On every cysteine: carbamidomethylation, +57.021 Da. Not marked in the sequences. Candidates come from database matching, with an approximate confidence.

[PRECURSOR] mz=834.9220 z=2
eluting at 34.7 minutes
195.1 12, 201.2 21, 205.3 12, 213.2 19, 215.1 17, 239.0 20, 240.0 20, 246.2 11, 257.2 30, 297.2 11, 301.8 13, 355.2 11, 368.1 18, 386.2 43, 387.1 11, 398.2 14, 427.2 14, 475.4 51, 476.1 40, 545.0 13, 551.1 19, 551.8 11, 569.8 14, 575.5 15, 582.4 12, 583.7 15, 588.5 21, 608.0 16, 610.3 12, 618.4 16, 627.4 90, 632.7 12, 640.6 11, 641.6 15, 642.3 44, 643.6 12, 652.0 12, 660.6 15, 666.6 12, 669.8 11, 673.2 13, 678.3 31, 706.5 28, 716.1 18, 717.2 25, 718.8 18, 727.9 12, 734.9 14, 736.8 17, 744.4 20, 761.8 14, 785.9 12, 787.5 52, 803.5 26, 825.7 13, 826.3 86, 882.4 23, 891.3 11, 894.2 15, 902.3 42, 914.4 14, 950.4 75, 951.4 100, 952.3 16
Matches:
- KQEPVGQDCPELLR | 99%
Mass error: -0.4 ppm
Protein's organism: Mus musculus
Precursor neutral mass: 1667.829 Da
Labelled peaks:
239.0	b2-H2O+
257.2	b2+
368.1	b3-H2O+
386.2	b3+
387.1	b3+ iso1
582.4	b5+
627.4	y5+
642.3	y11++
787.5	y6+
826.3	prec-H2O++
882.4	b8+
902.3	y7+

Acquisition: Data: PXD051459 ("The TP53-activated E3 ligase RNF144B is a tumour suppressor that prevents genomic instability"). The origin of the sample is Mus musculus. Experimental condition: material: oncogene-expressing (E1A, HRas G12V) mouse embryonic fibroblasts; genotype: Rnf144b knockdown (shRNA); medium: DMEM with 10% FBS. Cleaved with trypsin. Fragment spectra were generated by HCD and measured on Orbitrap Eclipse. Fragments were measured at unit resolution, so match them within 0.5 m/z.